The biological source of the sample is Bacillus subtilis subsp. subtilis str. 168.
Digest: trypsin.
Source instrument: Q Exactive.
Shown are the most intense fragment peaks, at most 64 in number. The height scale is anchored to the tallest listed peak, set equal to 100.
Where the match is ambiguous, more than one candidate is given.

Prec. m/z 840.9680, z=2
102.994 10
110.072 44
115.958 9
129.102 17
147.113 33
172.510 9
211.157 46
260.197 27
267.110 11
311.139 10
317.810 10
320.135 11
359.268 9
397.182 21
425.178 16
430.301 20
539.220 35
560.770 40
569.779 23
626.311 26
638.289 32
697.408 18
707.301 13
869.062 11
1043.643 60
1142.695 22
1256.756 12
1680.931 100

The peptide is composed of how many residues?
16 amino acid residues.

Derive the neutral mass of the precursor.
It comes to 1679.921 Da, via (m/z − 1.00728) × 2.

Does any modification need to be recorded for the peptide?
No modification to report.

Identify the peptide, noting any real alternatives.
SAEHNVSLQTALAVIK, 0.99

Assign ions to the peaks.
110.07	immonium H
129.10	y1-18
147.11	y1
260.20	y2
267.11	internal EH
359.27	y3
397.18	a4
425.18	b4
430.30	y4
539.22	b5
560.77	b11-18(2+)
569.78	b11(2+)
626.31	b12(2+)
638.29	b6
697.41	y13(2+)
707.30	b7-18
1043.64	y10
1142.70	y11
1256.76	y12
1680.93	precursor

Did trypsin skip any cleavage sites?
No.

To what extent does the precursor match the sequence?
Referenced to the computed m/z of 840.9676, the error is +0.5 ppm.